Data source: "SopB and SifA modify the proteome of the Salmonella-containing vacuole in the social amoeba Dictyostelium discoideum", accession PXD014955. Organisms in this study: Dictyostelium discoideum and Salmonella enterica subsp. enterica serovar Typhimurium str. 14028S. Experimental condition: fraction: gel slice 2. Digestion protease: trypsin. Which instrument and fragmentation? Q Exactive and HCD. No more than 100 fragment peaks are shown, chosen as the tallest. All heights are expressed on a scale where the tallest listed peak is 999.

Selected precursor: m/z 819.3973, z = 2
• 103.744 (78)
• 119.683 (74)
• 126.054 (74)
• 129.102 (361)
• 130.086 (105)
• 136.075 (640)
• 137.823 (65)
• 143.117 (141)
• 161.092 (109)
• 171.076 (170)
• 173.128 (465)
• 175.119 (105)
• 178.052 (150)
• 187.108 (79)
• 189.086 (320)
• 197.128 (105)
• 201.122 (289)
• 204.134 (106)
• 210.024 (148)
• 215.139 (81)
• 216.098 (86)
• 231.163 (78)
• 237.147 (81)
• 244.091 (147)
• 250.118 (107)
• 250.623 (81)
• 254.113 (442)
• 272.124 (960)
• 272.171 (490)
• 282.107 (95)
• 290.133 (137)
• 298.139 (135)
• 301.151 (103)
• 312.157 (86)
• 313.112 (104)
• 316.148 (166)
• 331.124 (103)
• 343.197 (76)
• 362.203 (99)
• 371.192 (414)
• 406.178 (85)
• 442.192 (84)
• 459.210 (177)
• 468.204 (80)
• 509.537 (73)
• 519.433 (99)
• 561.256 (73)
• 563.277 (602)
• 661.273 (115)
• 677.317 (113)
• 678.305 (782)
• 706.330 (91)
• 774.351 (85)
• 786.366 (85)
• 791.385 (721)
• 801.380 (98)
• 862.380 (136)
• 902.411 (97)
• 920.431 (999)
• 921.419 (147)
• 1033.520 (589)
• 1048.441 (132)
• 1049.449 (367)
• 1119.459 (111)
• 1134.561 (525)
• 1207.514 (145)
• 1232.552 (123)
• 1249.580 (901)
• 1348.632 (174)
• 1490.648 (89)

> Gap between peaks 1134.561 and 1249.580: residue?
The peaks are 115.019 apart, matching aspartate (D) with residue mass 115.027.

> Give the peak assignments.
362.203 y3+ +NTK
563.277 y5+ +SN
678.305 y6+ +D
791.385 y7+ +I
920.431 y8+ +E
1033.520 y9+ +L
1134.561 y10+ +T
1249.580 y11+ +D
189.086 b2+ +TS
290.133 b3+ +T
129.102 y1-H2O+
130.086 y1-NH3+
661.273 y6-NH3+
902.411 y8-H2O+
1232.552 y11-NH3+
171.076 b2-H2O+
272.124 b3-H2O+
371.192 b4-H2O+
161.092 a2+
173.128 internal TV-CO
197.128 internal TL-H2O
201.122 internal TV
215.139 internal TL
216.098 internal NT
298.139 internal TVD-H2O
316.148 internal TVD
459.210 internal DTLE

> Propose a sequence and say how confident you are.
1. TSTVDTLEIDSNNTK - 0.99

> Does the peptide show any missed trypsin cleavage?
No missed sites.

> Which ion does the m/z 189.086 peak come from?
m/z 189.086 is identified as b2+, representing the first 2 residues (TS), charge 1+.